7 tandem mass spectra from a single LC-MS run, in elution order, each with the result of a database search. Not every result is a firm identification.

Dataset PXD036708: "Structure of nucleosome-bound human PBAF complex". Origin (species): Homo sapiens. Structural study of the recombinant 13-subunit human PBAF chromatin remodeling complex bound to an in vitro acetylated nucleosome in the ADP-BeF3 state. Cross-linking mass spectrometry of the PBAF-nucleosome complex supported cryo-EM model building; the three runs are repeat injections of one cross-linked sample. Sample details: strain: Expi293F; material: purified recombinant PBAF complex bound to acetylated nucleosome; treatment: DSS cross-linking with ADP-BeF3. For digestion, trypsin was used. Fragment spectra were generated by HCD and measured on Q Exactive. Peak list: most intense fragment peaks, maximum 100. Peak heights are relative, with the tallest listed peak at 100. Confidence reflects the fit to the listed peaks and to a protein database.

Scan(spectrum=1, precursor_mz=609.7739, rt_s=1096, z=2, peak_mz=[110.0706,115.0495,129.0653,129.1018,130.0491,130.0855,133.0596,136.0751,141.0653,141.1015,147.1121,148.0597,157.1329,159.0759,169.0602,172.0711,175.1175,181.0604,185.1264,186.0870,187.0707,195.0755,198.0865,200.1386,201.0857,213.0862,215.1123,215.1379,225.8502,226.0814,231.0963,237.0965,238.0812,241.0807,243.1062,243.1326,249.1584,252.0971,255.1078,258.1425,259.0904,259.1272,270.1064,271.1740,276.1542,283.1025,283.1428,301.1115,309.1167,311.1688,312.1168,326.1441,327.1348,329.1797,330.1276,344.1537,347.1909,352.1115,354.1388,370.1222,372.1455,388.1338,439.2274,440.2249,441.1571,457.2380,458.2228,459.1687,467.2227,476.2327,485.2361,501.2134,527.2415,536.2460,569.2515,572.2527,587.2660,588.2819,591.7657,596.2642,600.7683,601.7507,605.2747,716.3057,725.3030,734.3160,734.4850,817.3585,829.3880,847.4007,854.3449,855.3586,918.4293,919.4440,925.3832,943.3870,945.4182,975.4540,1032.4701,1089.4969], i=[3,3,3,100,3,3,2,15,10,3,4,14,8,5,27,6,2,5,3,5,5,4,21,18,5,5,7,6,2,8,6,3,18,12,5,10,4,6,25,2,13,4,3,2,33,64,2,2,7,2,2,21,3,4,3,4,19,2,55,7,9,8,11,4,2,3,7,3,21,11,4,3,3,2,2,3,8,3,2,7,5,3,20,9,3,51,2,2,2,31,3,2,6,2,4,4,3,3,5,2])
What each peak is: 148.0597: y1 +E, 276.1542: y2 +K, 347.1909: y3 +A, 476.2327: y4 +E, 605.2747: y5 +E, 734.3160: y6 +E, 847.4007: y7 +I, 918.4293: y8 +A, 975.4540: y9 +G, 1032.4701: y10 +G, 1089.4969: y11 +G, 187.0707: b2 +EG, 301.1115: b4 +GG, 372.1455: b5 +A, 485.2361: b6 +I, 943.3870: b10, 536.2460: b11++ +K, 130.0491: y1-H2O, 258.1425: y2-H2O, 259.1272: y2-NH3, 329.1797: y3-H2O, 458.2228: y4-H2O, 587.2660: y5-H2O, 716.3057: y6-H2O, 829.3880: y7-H2O, 169.0602: b2-H2O, 226.0814: b3-H2O, 283.1025: b4-H2O, 354.1388: b5-H2O, 467.2227: b6-H2O, 596.2642: b7-H2O, 725.3030: b8-H2O, 854.3449: b9-H2O, 925.3832: b10-H2O, 527.2415: b11-H2O++, 159.0759: a2, 344.1537: a5, 457.2380: a6, 600.7683: prec-H2O++, 115.0495: int(GG), 129.0653: int(GA), 157.1329: int(AI-CO), 172.0711: int(GGG), 185.1264: int(AI), 186.0870: int(GGA), 200.1386: int(AK), 201.0857: int(EA), 215.1379: int(IE-CO), 231.0963: int(EE-CO), 241.0807: int(EE-H2O), 243.1062: int(GGGA), 243.1326: int(IE), 259.0904: int(EE), 312.1168: int(EEA-H2O), 330.1276: int(EEA), 370.1222: int(EEE-H2O), 388.1338: int(EEE), 459.1687: int(EEEA), 501.2134: int(IEEE)
Candidates, best first:
  EGGGAIEEEAKE - 99%

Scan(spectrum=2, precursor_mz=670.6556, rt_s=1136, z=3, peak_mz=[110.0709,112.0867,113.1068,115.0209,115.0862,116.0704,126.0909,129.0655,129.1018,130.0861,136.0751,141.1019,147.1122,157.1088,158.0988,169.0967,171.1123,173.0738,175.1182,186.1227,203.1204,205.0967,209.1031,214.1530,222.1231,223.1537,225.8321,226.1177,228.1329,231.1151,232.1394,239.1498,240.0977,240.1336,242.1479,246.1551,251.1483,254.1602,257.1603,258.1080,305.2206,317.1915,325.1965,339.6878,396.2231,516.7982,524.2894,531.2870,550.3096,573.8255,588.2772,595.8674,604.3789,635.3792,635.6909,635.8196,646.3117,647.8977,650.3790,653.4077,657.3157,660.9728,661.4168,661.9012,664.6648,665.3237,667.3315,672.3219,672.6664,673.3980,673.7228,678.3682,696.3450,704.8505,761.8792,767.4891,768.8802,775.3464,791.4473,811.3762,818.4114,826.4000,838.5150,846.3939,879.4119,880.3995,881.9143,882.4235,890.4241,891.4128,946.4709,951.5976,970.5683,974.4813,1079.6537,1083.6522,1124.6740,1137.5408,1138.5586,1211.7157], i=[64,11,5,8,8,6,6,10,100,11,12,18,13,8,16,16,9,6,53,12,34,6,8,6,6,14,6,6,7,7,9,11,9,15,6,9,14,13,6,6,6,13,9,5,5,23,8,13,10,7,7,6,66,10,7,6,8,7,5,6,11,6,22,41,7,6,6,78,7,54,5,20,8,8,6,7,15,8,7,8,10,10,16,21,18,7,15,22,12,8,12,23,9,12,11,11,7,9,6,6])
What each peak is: 175.1182: y1 +R, 531.2870: y4 +EVQ, 646.3117: y5 +D, 775.3464: y6 +E, 846.3939: y7 +A, 974.4813: y8 +K, 1137.5408: y9 +Y, 761.8792: y12++ +AEK[+57.0215], 826.4000: y13++ +E, 890.4241: y14++ +Q, 231.1151: b2 +MV, 157.1088: y1-H2O, 881.9143: y14-NH3++, 203.1204: a2, 664.6648: prec-H2O+++, 112.0867: immonium R-NH3, 136.0751: immonium Y, 882.4235: y14-NH3++ iso1
Candidates, best first:
  MVQEAEK[+57.0215]YKAEDEVQR - 55%
  MVQEAE[+57.0215]KYKAEDEVQR - 20%
Positional isomers that this scan does not fully resolve.

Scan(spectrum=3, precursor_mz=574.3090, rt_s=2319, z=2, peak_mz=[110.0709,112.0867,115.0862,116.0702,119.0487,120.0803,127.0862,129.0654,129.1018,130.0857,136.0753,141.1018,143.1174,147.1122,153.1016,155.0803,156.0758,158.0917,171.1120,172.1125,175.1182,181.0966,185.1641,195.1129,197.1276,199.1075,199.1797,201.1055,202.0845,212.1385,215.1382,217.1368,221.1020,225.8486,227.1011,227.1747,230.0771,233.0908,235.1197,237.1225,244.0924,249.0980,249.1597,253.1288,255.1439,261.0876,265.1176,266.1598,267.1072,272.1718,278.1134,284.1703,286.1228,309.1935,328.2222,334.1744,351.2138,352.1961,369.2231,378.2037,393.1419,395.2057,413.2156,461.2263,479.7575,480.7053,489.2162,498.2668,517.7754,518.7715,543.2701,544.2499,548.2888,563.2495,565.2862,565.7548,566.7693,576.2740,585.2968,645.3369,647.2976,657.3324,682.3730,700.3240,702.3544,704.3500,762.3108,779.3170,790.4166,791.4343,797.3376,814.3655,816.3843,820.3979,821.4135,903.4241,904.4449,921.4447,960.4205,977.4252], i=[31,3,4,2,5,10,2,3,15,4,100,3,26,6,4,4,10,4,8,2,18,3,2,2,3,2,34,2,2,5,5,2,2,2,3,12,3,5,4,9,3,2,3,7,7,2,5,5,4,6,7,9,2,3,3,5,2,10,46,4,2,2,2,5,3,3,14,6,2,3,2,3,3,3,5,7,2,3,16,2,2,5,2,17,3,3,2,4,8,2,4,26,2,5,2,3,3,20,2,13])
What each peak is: 147.1122: y1 +K, 284.1703: y2 +H, 413.2156: y3 +E, 544.2499: y4 +M, 657.3324: y5 +L, 820.3979: y6 +Y, 921.4447: y7 +T, 461.2263: y7++, 227.1747: b2 +LI, 328.2222: b3 +T, 129.1018: y1-H2O, 130.0857: y1-NH3, 266.1598: y2-H2O, 395.2057: y3-H2O, 199.1797: a2, 378.2037: int(ITY), 110.0709: immonium H, 136.0753: immonium Y
Candidates, best first:
  LITYLMEHK - 99%

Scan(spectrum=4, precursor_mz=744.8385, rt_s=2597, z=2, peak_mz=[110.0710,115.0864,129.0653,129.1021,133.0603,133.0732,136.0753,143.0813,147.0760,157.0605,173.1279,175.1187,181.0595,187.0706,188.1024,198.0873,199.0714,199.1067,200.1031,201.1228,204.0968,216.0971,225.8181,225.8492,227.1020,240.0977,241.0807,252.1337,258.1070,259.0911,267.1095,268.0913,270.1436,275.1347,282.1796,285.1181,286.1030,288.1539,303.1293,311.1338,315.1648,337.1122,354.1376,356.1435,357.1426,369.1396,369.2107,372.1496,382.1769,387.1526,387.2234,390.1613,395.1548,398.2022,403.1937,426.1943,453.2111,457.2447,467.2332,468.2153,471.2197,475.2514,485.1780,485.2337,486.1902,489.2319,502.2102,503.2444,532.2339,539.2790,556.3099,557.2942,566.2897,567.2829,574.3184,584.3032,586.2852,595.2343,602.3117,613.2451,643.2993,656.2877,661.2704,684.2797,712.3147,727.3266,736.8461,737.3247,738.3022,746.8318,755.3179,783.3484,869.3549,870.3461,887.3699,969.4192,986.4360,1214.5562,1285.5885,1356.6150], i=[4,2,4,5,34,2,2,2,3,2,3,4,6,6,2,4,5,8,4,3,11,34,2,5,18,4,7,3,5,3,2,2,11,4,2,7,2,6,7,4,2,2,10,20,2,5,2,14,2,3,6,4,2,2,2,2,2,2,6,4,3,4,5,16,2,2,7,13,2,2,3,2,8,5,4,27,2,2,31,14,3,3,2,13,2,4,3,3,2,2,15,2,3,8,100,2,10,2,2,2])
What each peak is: 133.0603: y1 +N, 204.0968: y2 +A, 275.1347: y3 +A, 403.1937: y4 +Q, 532.2339: y5 +E, 661.2704: y6 +E, 887.3699: y8 +PE, 986.4360: y9 +V, 216.0971: b2 +SQ, 303.1293: b3 +S, 390.1613: b4 +S, 503.2444: b5 +I, 602.3117: b6 +V, 1214.5562: b11, 1285.5885: b12 +A, 1356.6150: b13 +A, 187.0706: y2-NH3, 258.1070: y3-NH3, 869.3549: y8-H2O, 870.3461: y8-NH3, 969.4192: y9-NH3, 198.0873: b2-H2O, 199.0714: b2-NH3, 285.1181: b3-H2O, 286.1030: b3-NH3, 372.1496: b4-H2O, 485.2337: b5-H2O, 584.3032: b6-H2O, 188.1024: a2, 475.2514: a5, 574.3184: a6, 115.0864: int(AA-CO), 143.0813: int(AA), 173.1279: int(SI-CO), 199.1067: int(PE-CO), 200.1031: int(QA), 201.1228: int(SI), 227.1020: int(PE), 241.0807: int(EE-H2O), 259.0911: int(EE), 270.1436: int(SSI-H2O), 288.1539: int(SSI), 356.1435: int(PEE), 369.1396: int(EEQ-H2O), 387.1526: int(EEQ), 387.2234: int(SSIV), 613.2451: int(PEEEQ), 684.2797: int(PEEEQA)
Candidates, best first:
  SQSSIVPEEEQAAN - 99%

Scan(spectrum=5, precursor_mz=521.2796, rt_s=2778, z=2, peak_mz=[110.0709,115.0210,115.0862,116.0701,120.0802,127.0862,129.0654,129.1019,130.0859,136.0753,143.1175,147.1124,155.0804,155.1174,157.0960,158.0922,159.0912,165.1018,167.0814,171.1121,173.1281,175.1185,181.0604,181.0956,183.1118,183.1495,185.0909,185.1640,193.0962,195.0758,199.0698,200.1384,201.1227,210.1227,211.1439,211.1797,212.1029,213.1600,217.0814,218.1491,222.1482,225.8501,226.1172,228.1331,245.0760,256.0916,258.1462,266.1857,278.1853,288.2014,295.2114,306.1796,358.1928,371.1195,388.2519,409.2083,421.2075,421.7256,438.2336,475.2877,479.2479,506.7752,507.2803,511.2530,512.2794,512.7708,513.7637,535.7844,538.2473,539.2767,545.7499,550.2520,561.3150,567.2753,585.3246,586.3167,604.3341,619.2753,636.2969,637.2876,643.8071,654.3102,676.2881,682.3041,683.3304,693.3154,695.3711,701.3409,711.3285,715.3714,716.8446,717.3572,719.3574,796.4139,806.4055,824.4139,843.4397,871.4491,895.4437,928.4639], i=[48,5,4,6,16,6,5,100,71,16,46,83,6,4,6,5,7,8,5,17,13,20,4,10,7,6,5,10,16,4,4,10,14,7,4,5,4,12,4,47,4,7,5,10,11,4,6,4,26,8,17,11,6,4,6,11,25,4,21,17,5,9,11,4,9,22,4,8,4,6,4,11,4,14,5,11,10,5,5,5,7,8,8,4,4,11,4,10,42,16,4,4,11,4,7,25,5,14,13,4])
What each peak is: 147.1124: y1 +K, 218.1491: y2 +A, 388.2519: y4 +GL, 475.2877: y5 +S, 604.3341: y6 +E, 701.3409: y7 +D[-18.0106], 871.4491: y9 +GL, 171.1121: b2 +GL, 228.1331: b3 +G, 438.2336: b5 +LD[-18.0106], 567.2753: b6 +E, 654.3102: b7 +S, 711.3285: b8 +G, 824.4139: b9 +L, 895.4437: b10 +A, 129.1019: y1-H2O, 130.0859: y1-NH3, 201.1227: y2-NH3, 586.3167: y6-H2O, 683.3304: y7-H2O, 796.4139: y8-H2O, 210.1227: b3-H2O, 636.2969: b7-H2O, 693.3154: b8-H2O, 806.4055: b9-H2O, 143.1175: a2, 200.1384: a3, 539.2767: a6, 512.2794: prec-H2O++, 512.7708: prec-NH3++, 199.0698: int(ES-H2O), 217.0814: int(ES), 258.1462: int(SGL), 371.1195: int(D[-18.0106]ESG)
Candidates, best first:
  GLGLD[-18.0106]ESGLAK - 85%

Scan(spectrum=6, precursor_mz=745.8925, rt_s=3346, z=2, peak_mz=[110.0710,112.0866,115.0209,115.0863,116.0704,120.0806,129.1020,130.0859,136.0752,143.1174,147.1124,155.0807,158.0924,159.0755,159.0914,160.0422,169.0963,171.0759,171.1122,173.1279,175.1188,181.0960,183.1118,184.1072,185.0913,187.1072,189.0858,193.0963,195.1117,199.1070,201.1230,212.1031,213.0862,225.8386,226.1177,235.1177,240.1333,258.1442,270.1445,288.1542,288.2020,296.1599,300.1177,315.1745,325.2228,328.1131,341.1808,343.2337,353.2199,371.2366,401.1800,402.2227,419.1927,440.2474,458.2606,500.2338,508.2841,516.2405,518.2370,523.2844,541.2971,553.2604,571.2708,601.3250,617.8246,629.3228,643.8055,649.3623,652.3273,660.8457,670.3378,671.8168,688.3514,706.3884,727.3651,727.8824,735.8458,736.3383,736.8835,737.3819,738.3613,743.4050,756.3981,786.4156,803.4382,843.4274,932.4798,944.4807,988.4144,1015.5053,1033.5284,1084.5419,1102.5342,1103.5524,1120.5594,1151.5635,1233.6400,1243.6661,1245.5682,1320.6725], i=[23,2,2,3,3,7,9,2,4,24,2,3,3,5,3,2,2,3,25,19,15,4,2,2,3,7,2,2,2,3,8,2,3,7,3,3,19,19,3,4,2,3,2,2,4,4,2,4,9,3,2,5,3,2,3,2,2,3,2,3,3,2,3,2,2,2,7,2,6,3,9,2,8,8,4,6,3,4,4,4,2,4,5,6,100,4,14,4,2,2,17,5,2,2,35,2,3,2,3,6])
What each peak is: none
Candidates, best first: unassigned

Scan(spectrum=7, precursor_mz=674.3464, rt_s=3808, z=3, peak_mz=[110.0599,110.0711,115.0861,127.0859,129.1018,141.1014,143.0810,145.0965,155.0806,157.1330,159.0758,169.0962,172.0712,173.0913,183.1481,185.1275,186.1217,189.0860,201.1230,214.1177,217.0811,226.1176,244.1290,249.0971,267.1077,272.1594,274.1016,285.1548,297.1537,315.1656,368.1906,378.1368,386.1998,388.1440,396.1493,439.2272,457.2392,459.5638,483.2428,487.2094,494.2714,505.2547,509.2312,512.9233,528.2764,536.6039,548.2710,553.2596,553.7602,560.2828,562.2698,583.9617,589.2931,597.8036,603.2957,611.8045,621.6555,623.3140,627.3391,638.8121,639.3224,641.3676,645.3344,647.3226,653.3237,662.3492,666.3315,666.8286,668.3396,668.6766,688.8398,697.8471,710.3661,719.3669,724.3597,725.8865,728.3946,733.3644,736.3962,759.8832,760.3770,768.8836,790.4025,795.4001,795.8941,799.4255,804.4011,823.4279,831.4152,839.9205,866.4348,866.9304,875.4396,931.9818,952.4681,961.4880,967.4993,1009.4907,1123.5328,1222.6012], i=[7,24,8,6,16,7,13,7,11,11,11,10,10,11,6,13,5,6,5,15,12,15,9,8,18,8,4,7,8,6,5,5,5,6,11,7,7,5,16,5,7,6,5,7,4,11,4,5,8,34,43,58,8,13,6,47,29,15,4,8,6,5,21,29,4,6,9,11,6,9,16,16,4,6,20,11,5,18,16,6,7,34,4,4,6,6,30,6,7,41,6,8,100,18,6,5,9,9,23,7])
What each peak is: 952.4681: y8, 1009.4907: y9 +G, 1123.5328: y11 +GG, 562.2698: y11++, 647.3226: y13++ +VA, 185.1275: b2 +AI, 315.1656: b6++, 728.3946: b7 +V, 129.1018: y1-H2O, 553.2596: y11-H2O++, 553.7602: y11-NH3++, 638.8121: y13-NH3++, 157.1330: a2, 668.3396: prec-H2O+++, 668.6766: prec-NH3+++
Candidates, best first:
  AIKNDSVVAGGGAIEM[+31.9898]ELSK - 30%